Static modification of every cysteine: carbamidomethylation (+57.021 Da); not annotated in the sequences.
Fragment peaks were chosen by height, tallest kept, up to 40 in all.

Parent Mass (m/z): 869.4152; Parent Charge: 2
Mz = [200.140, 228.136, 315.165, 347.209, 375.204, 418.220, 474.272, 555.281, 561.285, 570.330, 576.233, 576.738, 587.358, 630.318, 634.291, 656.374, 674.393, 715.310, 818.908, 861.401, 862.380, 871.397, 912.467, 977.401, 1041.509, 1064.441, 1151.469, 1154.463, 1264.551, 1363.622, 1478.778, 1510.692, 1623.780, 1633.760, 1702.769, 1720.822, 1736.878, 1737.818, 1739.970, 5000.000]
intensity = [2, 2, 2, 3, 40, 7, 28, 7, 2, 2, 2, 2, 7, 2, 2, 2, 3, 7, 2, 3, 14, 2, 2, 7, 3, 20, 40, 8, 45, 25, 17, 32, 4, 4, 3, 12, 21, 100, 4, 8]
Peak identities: 418.220 (y3 +WGR); 555.281 (y4 +H); 715.310 (y5 +C); 862.380 (y6 +F); 977.401 (y7 +D); 1064.441 (y8 +S); 1151.469 (y9 +S); 576.233 (y9++); 1264.551 (y10 +I); 1363.622 (y11 +V); 1510.692 (y12 +F); 1623.780 (y13 +L); 228.136 (b2 +NL); 375.204 (b3 +F); 474.272 (b4 +V); 587.358 (b5 +I); 674.393 (b6 +S); 570.330 (b5-NH3); 656.374 (b6-H2O); 200.140 (a2); 347.209 (a3); 1737.818 (precursor); 576.738 (y9++ isotope)
Match: NLFVISSDFCHWGR
ID confidence: 0.99
PTMs: only the fixed ones
Precursor mass error: +3.8 ppm
Backbone bonds with an ion: 11 of 13
Precursor neutral mass: 1736.816 Da

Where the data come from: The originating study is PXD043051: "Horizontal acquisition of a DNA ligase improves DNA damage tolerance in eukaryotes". Sample: Adineta vaga. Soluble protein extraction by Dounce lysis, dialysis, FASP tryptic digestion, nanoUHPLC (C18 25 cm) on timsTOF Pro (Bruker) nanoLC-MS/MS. Recorded for this sample: material: whole animal soluble protein extract. The digesting enzyme was trypsin. Recorded on timsTOF Pro.